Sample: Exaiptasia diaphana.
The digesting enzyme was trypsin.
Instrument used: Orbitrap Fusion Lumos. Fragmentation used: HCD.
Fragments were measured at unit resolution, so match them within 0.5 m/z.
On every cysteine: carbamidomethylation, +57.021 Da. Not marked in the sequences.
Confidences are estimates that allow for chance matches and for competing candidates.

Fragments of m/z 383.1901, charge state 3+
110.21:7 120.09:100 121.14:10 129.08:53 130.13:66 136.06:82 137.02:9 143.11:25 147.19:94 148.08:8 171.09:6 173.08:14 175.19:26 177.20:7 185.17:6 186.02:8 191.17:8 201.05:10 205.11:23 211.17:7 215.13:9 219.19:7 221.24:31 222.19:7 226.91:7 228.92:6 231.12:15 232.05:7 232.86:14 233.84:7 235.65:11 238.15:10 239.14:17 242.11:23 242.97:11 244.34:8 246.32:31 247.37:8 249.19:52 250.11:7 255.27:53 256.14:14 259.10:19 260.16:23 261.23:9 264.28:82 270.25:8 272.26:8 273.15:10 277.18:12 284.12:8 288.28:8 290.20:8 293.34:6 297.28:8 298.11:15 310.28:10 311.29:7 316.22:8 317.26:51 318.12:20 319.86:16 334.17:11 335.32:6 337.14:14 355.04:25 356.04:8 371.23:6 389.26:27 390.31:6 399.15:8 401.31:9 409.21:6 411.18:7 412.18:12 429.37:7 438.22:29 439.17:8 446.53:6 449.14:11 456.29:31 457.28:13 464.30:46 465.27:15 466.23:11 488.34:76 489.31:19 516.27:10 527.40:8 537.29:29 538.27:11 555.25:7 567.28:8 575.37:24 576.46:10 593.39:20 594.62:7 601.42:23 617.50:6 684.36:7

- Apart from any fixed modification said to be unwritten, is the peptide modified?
  No modification to report.

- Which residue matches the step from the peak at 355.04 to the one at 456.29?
  A residue mass of 101.05, that of threonine (T), matches the observed gap of 101.25.

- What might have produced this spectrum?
  GCHTVEFGIK
Certainty: 0.99
Close rivals: -

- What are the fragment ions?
  y_1 147.19; y_2 260.16; y_3 317.26; y_4 464.30; y_5 593.39; y_5++ 297.28; b_3 355.04; b_4 456.29; b_5 555.25; b_6 684.36; y_1-H2O 129.08; b_3-H2O 337.14; b_4-H2O 438.22; imm(H) 110.21; imm(F) 120.09; b_3 iso1 356.04; b_4-H2O iso1 439.17; b_4 iso1 457.28; y_4 iso1 465.27